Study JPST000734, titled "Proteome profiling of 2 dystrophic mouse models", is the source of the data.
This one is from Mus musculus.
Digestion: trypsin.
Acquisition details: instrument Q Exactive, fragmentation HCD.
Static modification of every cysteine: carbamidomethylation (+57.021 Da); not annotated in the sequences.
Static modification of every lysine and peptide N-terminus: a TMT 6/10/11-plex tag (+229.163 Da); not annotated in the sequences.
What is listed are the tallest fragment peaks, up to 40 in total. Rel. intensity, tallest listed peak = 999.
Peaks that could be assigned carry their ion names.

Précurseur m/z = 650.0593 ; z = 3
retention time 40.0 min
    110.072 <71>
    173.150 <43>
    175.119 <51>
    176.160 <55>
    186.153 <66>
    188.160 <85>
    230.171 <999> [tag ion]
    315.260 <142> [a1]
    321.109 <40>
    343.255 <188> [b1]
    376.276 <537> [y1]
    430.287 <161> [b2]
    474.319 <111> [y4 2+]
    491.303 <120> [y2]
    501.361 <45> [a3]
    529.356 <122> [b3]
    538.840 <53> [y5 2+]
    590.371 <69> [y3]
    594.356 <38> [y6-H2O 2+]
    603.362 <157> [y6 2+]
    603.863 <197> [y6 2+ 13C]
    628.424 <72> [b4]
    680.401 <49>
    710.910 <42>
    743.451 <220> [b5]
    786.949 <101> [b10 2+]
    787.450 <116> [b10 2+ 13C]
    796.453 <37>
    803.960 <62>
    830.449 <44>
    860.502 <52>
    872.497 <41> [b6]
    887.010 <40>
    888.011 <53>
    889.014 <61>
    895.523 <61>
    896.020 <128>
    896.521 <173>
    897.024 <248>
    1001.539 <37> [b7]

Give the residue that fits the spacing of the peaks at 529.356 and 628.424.
The spacing of 99.068 matches valine (V), whose residue mass is 99.068.

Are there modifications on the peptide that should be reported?
Yes, specifically deamidation on Q6.

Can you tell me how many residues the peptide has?
The peptide is 11 residues long.

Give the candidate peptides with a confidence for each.
LSVVDQ(+0.98)EKVDK
Posterior probability: 99%

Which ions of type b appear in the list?
b1, b2, b3, b4, b5, b6, b7 and b10.

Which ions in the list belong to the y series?
y1, y2, y3, y4, y5 and y6.

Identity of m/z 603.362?
At m/z 603.362: y6 2+, corresponding to the last 6 residues (QEKVDK), charge 2+.

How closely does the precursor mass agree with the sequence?
That is an error of +3.3 ppm, since the calculated m/z is 650.0572.